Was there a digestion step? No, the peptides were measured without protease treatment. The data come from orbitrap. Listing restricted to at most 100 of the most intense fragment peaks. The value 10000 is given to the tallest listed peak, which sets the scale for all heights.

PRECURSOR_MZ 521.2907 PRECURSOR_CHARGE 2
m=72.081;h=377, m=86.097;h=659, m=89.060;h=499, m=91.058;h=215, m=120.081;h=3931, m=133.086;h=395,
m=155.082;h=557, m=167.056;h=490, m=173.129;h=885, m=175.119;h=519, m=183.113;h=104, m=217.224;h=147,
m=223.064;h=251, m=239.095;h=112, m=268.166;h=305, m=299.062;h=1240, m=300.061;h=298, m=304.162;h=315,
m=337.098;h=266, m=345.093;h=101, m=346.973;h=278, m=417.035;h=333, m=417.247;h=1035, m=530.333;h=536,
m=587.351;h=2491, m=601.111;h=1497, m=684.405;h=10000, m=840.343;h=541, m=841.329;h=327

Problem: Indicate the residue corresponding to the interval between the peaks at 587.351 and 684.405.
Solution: The spacing of 97.054 matches proline (P), whose residue mass is 97.053.

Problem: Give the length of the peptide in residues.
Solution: Residues: 9.

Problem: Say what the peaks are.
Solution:
y1 +R: 175.12
y2 +E: 304.16
y3 +L: 417.25
y4 +L: 530.33
y5 +G: 587.35
y6 +P: 684.41
a2: 183.11
internal PG: 155.08
internal PGL: 268.17
Imm-V: 72.08
Imm-L/I: 86.10
Imm-F: 120.08

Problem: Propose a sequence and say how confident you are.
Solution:
1. (pyro)-QVFPGLLER	secure

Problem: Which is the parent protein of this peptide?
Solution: Ataxin-10 (ATXN10, Q9UBB4), residues 324 to 332.

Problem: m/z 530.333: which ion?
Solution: The ion y4 gives the peak at m/z 530.333; it corresponds to the last 4 residues (LLER), charge 1+.

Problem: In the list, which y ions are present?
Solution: y1, y2, y3, y4, y5 and y6.